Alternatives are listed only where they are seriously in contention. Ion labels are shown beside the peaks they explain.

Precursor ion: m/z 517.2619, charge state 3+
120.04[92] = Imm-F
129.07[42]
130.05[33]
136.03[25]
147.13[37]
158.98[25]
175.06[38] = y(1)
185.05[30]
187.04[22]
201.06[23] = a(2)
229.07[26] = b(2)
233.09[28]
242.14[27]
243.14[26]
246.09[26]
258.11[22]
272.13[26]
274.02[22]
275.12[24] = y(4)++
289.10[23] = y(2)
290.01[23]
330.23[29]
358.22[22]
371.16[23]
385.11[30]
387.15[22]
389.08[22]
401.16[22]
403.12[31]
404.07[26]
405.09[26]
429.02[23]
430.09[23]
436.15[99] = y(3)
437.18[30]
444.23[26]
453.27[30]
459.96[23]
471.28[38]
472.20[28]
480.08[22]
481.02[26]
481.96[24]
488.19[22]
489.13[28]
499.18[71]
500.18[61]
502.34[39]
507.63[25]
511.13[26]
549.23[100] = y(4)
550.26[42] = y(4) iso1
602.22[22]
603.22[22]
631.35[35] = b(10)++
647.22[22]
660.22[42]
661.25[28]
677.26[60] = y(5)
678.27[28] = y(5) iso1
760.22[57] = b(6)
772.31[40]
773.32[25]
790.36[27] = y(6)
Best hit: LDEC(cam)LELQLFNR
Estimated confidence: very strong
Mods: carbamidomethylation on C4
Calculated monoisotopic mass: 1548.7606 Da
Precursor mass error: +2.1 ppm
Share of listed intensity explained: 32%
Cleavages seen: 7 of 11
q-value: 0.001
Species: Exaiptasia diaphana
Precursor neutral mass: 1548.764 Da
Residues whose order the peaks leave open: L1-D2, E3-E6

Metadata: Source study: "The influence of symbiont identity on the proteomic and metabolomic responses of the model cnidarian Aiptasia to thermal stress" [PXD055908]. The sample comes from Exaiptasia diaphana. Peptides were generated by digestion with trypsin. These are HCD spectra acquired on Orbitrap Fusion Lumos. Low-resolution MS/MS; allow 0.5 m/z on fragment masses.